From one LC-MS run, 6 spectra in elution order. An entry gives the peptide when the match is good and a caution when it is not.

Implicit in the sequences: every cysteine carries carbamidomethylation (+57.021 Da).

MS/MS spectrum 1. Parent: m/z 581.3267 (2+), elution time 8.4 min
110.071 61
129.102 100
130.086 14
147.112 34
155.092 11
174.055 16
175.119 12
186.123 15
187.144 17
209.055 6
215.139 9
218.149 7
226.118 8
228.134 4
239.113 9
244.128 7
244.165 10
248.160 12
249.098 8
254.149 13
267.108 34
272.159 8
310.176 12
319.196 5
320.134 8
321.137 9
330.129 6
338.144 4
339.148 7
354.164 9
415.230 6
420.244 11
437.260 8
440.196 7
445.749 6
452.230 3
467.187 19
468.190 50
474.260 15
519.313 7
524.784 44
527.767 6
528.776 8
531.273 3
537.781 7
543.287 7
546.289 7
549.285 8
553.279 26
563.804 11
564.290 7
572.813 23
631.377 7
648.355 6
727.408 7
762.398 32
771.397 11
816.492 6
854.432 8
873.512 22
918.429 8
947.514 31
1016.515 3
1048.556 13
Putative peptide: ITGKNQ[+0.9840]VTATK
Reliability: 0.95
Could also be: n/a
Mass error: -1.1 ppm
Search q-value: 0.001
Taxon: Homo sapiens
Neutral mass: 1160.639 Da
Order taken from the database: none
Fragment annotation:
129.10  y(1)-H2O
130.09  y(1)-NH3
147.11  y(1)
187.14  a(2)
215.14  b(2)
244.17  a(3)
248.16  y(2)
254.15  b(3)-H2O
272.16  b(3)
319.20  y(3)
420.24  y(4)
445.75  y(8)^2+
474.26  y(9)^2+
519.31  y(5)
524.78  y(10)^2+
572.81  precursor-NH3^2+
648.36  y(6)
762.40  y(7)
947.51  y(9)
1048.56  y(10)

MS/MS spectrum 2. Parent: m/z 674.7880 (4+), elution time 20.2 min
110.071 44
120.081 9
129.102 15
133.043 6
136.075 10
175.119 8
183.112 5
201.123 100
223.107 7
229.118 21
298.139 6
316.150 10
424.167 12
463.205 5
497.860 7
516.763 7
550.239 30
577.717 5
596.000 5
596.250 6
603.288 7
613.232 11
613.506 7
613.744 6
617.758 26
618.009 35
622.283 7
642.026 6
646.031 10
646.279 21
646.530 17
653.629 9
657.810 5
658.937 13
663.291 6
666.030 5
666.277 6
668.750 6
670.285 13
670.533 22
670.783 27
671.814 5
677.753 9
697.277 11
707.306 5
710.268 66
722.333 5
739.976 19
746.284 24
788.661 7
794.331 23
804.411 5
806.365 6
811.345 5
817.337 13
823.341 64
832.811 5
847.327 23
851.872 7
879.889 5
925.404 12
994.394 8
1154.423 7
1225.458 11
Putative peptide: DLSYKDRHW[+3.9949]HEACFHCSQCR
Reliability: 0.85
Could also be: n/a
Mass error: +0.1 ppm
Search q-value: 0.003
Taxon: Homo sapiens
Neutral mass: 2695.123 Da
Order taken from the database: R7-W9, Q18-C19
Fragment annotation:
110.07  H immonium
120.08  F immonium
133.04  C(cam) immonium
136.08  Y immonium
175.12  y(1)
201.12  a(2)
229.12  b(2)
298.14  b(3)-H2O
316.15  b(3)
424.17  y(6)^2+
463.21  y(3)
497.86  y(11)^3+
550.24  y(4)
577.72  y(8)^2+
596.00  y(17)^4+
596.25  y(17)^4+ iso1
603.29  b(9)^2+
613.23  y(9)^2+
617.76  y(18)^4+
618.01  y(18)^4+ iso1
646.03  y(19)^4+
646.28  y(19)^4+ iso1
646.53  y(19)^4+ iso2
658.94  y(14)^3+
668.75  y(10)-H2O^2+
670.29  precursor-H2O^4+
670.53  precursor-NH3^4+
670.78  precursor-NH3^4+ iso1
671.81  b(10)^2+
677.75  y(10)^2+
697.28  y(15)^3+
710.27  y(5)
722.33  b(6)
739.98  y(16)^3+
746.28  y(11)^2+
794.33  y(17)^3+
823.34  y(18)^3+
832.81  y(12)-NH3^2+
847.33  y(6)
851.87  b(13)^2+
925.40  b(14)^2+
994.39  y(7)
1154.42  y(8)
1225.46  y(9)

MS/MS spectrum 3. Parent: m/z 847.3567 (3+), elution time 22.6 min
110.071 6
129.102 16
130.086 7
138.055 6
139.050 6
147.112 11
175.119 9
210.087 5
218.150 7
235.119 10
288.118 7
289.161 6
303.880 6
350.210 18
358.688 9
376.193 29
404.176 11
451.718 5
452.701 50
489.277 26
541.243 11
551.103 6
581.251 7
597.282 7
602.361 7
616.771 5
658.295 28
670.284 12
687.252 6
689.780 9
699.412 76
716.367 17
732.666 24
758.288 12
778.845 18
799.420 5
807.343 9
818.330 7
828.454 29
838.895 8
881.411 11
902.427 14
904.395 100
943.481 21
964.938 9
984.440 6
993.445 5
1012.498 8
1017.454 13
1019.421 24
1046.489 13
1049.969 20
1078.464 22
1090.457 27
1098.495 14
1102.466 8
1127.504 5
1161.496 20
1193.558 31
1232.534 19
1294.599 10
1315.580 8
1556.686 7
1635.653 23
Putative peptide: TYETTLEKCCAAADPHECYAK, carrying a sodium ion in place of a proton (+21.982 Da) at an undetermined site
Reliability: 0.90
Could also be: n/a
Taxon: Homo sapiens
Neutral mass: 2539.048 Da
Fragment annotation:
110.07  H immonium
129.10  y(1)-H2O
130.09  y(1)-NH3
147.11  y(1)
218.15  y(2)
404.18  y(6)^2+
452.70  y(7)^2+
541.24  y(4)
581.25  y(10)^2+
616.77  y(11)^2+
670.28  y(5)
687.25  int(PHECY)
758.29  int(PHECYA)
807.34  y(6)
904.40  y(7)
1019.42  y(8)
1090.46  y(9)
1161.50  y(10)
1232.53  y(11)

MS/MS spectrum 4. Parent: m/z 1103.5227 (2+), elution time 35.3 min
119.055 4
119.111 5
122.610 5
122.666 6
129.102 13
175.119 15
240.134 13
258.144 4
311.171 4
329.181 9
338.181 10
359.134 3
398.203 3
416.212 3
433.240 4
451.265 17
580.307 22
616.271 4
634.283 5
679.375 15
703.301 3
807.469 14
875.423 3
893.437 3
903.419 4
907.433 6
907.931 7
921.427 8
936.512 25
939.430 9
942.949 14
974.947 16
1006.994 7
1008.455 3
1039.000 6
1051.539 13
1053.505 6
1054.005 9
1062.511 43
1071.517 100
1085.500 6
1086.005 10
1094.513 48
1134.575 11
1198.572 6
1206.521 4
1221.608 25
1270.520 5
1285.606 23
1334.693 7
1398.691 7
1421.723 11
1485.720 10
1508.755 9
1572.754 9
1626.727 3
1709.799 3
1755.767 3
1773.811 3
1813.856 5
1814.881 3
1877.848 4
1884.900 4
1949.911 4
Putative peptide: EKASW[+31.9898]SSLSM[+15.9949]DEKVELYR
Reliability: 0.90
Could also be: n/a
Mass error: +2.2 ppm
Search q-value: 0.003
Taxon: Homo sapiens
Neutral mass: 2205.031 Da
Order taken from the database: none
Fragment annotation:
175.12  y(1)
240.13  b(2)-H2O
258.14  b(2)
311.17  b(3)-H2O
329.18  b(3)
338.18  y(2)
398.20  b(4)-H2O
416.21  b(4)
451.27  y(3)
580.31  y(4)
616.27  b(5)-H2O
634.28  b(5)
679.38  y(5)
703.30  b(6)-H2O
807.47  y(6)
893.44  a(8)
903.42  b(8)-H2O
907.43  y(15)-CH4SO^2+
907.93  y(15)-CH4SO^2+ iso1
921.43  b(8)
936.51  y(7)
939.43  y(15)^2+
942.95  y(16)-CH4SO^2+
974.95  y(16)^2+
1006.99  y(17)-CH4SO^2+
1008.46  b(9)
1039.00  y(17)^2+
1051.54  y(8)
1071.52  precursor-CH4SO^2+
1094.51  precursor-H2O^2+
1134.58  y(9)-CH4SO
1198.57  y(9)
1206.52  b(11)-CH4SO
1221.61  y(10)-CH4SO
1270.52  b(11)
1285.61  y(10)
1334.69  y(11)-CH4SO
1398.69  y(11)
1421.72  y(12)-CH4SO
1485.72  y(12)
1508.76  y(13)-CH4SO
1572.75  y(13)
1626.73  b(14)
1755.77  b(15)
1813.86  y(15)-CH4SO
1877.85  y(15)
1884.90  y(16)-CH4SO

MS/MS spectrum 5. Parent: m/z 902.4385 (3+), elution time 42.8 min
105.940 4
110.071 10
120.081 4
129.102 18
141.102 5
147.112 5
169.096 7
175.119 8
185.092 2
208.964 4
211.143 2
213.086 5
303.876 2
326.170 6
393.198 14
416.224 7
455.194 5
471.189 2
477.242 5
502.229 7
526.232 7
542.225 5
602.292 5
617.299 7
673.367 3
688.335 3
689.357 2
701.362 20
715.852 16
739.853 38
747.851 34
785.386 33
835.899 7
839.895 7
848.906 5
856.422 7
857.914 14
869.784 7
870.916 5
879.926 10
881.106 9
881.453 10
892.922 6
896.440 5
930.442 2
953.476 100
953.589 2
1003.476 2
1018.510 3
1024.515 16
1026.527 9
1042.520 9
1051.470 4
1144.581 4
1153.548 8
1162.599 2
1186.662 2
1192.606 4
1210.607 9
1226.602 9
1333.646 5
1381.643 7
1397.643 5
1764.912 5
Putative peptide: AKAAEMVPDLPSPPM[+15.9949]EAPAPASNPSGR selected as M+1
Reliability: 0.90
Could also be: n/a
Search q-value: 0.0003
Taxon: Homo sapiens
Neutral mass: 2704.294 Da (M+1 peak)
Order taken from the database: A1-M6, P8-D9, P11-S12, P14-M15, S22-N23, P24-G26
Fragment annotation:
141.10  int(AP-CO)
169.10  int(AP)
175.12  y(1)
185.09  int(PS)
211.14  int(LP)
213.09  int(PD)
326.17  int(PDL)
393.20  y(8)^2+
416.22  y(4)
471.19  int(PPM[+15.9949]E)
477.24  y(10)^2+
526.23  int(PSPPM[+15.9949])
542.23  int(PPM[+15.9949]EA)
602.29  b(6)
617.30  y(6)
673.37  a(7)
688.34  y(7)
701.36  b(7)
715.85  y(15)-CH4SO^2+
747.85  y(15)^2+
785.39  y(8)
839.90  y(17)^2+
856.42  y(9)
896.44  y(18)^2+
953.48  y(10)
1024.52  y(11)
1026.53  b(10)
1153.55  y(12)
1192.61  b(12)-H2O
1210.61  b(12)
1333.65  y(14)-CH4SO
1397.64  y(14)

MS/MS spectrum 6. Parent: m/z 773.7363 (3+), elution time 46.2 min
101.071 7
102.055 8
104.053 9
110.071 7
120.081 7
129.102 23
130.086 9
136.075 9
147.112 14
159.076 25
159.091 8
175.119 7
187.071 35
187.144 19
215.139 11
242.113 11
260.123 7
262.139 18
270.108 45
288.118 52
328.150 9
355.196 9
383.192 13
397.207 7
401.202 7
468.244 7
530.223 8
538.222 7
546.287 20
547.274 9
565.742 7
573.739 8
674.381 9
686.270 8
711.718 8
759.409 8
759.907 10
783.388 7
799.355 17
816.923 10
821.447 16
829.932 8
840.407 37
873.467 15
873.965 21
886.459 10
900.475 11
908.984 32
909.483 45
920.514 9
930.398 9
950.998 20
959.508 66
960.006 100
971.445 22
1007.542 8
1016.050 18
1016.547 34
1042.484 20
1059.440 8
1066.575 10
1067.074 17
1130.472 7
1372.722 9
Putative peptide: DATLTALDRGQQQVFKGLNDK selected as M+1
Reliability: 0.70
Could also be: DATLTALDRGQQ[+0.9840]QVFKGLNDK [0.05]
Neutral mass: 2318.187 Da (M+1 peak)
Fragment annotation, taking the likeliest candidate:
101.07  Q immonium
120.08  F immonium
129.10  y(1)-H2O
130.09  y(1)-NH3
147.11  y(1)
159.08  a(2)
187.07  b(2)
187.14  int(TL-CO)
215.14  int(TL)
260.12  a(3)
262.14  y(2)
270.11  b(3)-H2O
288.12  b(3)
383.19  b(4)-H2O
401.20  b(4)
546.29  y(5)
674.38  y(6)
759.41  y(13)^2+
759.91  y(13)^2+ iso1
783.39  b(8)-H2O
816.92  y(14)^2+
821.45  y(7)
873.47  y(15)^2+
873.97  y(15)^2+ iso1
900.48  y(16)-NH3^2+
908.98  y(16)^2+
909.48  y(16)^2+ iso1
920.51  y(8)
951.00  y(17)-NH3^2+
959.51  y(17)^2+
960.01  y(17)^2+ iso1
1007.54  y(18)-NH3^2+
1016.05  y(18)^2+
1016.55  y(18)^2+ iso1
1066.58  y(19)^2+
1067.07  y(19)^2+ iso1

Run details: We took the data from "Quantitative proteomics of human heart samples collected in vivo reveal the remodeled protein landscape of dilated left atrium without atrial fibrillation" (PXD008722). The sample analysed here came from Homo sapiens. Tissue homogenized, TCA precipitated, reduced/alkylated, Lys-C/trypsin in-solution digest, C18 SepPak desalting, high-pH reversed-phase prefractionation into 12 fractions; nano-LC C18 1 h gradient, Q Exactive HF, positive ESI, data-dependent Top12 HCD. Conditions of this sample: material: right atrium biopsy; clinical group: mitral valve regurgitation; fraction: 3. The peptides come from proteins digested with trypsin. Dissociation method: HCD.